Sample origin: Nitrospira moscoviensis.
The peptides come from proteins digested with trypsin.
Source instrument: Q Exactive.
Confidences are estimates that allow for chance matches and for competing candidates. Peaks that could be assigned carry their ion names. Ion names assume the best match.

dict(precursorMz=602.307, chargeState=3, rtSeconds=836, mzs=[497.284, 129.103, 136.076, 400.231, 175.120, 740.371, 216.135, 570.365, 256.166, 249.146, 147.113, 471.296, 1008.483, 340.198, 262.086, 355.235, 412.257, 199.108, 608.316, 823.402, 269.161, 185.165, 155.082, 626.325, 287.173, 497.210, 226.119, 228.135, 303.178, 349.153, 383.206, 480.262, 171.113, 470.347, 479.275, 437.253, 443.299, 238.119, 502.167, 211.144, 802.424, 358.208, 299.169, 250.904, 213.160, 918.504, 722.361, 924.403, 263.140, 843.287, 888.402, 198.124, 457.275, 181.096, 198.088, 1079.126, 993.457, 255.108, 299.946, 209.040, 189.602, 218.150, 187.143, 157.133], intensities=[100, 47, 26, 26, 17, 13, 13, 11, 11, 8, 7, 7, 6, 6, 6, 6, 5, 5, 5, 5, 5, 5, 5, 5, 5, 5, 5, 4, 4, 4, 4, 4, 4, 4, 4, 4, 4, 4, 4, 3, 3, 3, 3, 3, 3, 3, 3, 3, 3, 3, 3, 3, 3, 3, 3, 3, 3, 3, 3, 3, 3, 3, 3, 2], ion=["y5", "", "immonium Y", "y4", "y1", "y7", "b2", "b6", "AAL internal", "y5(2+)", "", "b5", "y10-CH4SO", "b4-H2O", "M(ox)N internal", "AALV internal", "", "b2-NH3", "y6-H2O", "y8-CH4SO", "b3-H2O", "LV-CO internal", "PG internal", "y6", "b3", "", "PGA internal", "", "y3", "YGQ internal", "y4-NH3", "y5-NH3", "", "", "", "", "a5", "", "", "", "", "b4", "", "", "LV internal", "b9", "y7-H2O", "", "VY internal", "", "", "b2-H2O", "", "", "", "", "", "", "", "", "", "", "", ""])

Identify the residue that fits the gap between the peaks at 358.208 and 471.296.
The peaks are 113.088 apart, matching leucine or isoleucine (L/I) with residue mass 113.084.

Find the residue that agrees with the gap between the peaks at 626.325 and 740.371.
Spacing 114.046 -> asparagine (N), residue mass 114.043.

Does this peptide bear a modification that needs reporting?
Yes, it bears oxidation on M10.

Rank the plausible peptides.
SKAALVYGQM(ox)NEPPGAR
Confidence: very high

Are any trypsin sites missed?
1 in total, after K2.

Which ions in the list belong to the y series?
y1, y3, y4, y5, y6 and y7.